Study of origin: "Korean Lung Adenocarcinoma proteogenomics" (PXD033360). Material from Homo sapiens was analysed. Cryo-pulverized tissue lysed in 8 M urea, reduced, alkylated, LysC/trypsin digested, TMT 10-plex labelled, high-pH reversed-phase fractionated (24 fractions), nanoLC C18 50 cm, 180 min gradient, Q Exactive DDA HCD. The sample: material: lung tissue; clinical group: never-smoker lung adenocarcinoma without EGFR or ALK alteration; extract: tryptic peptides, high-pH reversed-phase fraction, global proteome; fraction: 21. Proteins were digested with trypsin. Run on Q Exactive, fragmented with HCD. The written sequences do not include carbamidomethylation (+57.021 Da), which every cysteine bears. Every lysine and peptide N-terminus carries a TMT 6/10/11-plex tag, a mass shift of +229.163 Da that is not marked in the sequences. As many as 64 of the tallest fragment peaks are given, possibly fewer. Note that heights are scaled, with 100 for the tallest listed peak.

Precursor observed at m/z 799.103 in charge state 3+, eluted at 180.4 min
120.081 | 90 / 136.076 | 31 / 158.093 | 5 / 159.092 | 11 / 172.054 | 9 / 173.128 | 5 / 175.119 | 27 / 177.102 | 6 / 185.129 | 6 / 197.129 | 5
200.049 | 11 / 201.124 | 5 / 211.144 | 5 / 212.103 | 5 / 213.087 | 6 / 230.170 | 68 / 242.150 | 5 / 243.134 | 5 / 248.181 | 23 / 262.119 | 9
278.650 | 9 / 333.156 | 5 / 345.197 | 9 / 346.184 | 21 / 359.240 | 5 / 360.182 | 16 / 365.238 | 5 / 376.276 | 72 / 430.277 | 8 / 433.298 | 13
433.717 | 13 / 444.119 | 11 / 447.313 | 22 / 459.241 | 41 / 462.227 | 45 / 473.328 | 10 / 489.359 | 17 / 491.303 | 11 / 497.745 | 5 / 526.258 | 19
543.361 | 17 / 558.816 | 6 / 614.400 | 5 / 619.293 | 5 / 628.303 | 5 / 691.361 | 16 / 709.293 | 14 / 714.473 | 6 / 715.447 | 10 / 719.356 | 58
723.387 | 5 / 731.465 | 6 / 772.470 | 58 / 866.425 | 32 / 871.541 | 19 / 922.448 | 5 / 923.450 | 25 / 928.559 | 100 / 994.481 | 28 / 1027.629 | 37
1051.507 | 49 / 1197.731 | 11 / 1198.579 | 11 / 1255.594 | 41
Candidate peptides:
1) DNPYFGAGFGLVGVGTALALAR: 99%
Calculated mass: 2394.2899 Da | Intensity explained: 66% | Protein match: Mitochondrial chaperone BCS1 (BCS1L, Q9Y276) | Species: Homo sapiens | Order not fixed by the main ion series: P3-Y4, L20-A21
Identified fragments:
| m/z | ion |
|---|---|
| 120.081 | immonium F |
| 136.076 | immonium Y |
| 158.093 | y1-NH3 |
| 175.119 | y1 |
| 185.129 | internal-AL |
| 212.103 | internal-NP |
| 230.170 | tag ion |
| 262.119 | internal-GFG |
| 333.156 | internal-FGAG |
| 345.197 | b1 |
| 359.240 | y3 |
| 430.277 | y4 |
| 459.241 | b2 |
| 543.361 | y5 |
| 614.400 | y6 |
| 691.361 | a4 |
| 715.447 | y7 |
| 719.356 | b4 |
| 772.470 | y8 |
| 866.425 | b5 |
| 871.541 | y9 |
| 923.450 | b6 |
| 928.559 | y10 |
| 994.481 | b7 |
| 1027.629 | y11 |
| 1051.507 | b8 |
| 1197.731 | y13 |
| 1198.579 | b9 |
| 1255.594 | b10 |